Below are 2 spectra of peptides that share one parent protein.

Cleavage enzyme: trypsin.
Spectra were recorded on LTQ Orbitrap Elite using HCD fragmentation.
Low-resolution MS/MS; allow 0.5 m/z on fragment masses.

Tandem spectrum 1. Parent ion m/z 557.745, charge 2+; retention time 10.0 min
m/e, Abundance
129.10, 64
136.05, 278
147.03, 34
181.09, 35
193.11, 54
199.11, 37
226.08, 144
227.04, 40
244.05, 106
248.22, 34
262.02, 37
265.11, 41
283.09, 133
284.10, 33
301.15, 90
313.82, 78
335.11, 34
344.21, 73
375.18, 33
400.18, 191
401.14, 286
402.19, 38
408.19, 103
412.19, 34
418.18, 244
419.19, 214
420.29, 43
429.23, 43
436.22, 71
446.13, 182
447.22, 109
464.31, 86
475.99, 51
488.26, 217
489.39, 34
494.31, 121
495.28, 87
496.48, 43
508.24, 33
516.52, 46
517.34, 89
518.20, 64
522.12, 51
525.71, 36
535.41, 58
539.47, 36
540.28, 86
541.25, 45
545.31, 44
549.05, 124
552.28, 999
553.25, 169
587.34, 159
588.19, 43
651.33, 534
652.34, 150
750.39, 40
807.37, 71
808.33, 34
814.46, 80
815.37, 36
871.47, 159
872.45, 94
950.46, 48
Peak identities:
y1-18 129.10
imm Y 136.05
y1 147.03
b2-18 226.08
b2 244.05
y5^2+ 248.22
b3-18 283.09
b3 301.15
y4 408.19
b4-18 446.13
b4 464.31
y5 495.28
b5-18 545.31
parent-18^2+ 549.05
y6 552.28
y6 13C 553.25
y7 651.33
y7 13C 652.34
y8 814.46
y8 13C 815.37
y9 871.47
y9 13C 872.45
b10-18 950.46
Proposed sequence: ENGYVGSGM(ox)GK - very high

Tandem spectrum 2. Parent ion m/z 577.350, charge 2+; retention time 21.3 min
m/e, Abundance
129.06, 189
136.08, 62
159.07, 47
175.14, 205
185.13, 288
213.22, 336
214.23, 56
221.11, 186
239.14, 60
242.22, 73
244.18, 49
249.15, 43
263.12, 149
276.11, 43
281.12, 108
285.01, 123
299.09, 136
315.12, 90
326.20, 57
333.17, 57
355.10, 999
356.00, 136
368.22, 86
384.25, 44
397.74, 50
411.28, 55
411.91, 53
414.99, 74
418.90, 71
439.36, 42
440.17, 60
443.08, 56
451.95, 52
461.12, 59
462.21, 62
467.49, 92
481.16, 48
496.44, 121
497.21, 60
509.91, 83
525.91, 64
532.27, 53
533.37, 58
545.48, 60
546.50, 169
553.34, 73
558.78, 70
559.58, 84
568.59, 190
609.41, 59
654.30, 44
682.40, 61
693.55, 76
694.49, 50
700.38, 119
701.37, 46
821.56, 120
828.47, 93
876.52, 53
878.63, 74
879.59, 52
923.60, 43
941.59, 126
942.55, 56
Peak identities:
y2 175.14
a2 185.13
b2 213.22
y3 276.11
y4-18 315.12
b3 326.20
y4 333.17
y5 461.12
y6 532.27
b5-18 533.37
parent-18^2+ 568.59
y8-18 682.40
b7 693.55
y8 700.38
y8 13C 701.37
b8 821.56
y9 828.47
b9 878.63
b9 13C 879.59
y10-18 923.60
y10 941.59
y10 13C 942.55
Proposed sequence: VLIKPAAQGTGV - very high

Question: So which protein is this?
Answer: Small ribosomal subunit protein uS5 (rpsE, B8I7Z6, Ruminiclostridium cellulolyticum).

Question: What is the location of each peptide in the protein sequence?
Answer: ENGYVGSGMGK (43-53), VLIKPAAQGTGV (95-106).

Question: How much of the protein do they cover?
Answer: They account for 23 of the protein's 167 residues (14%).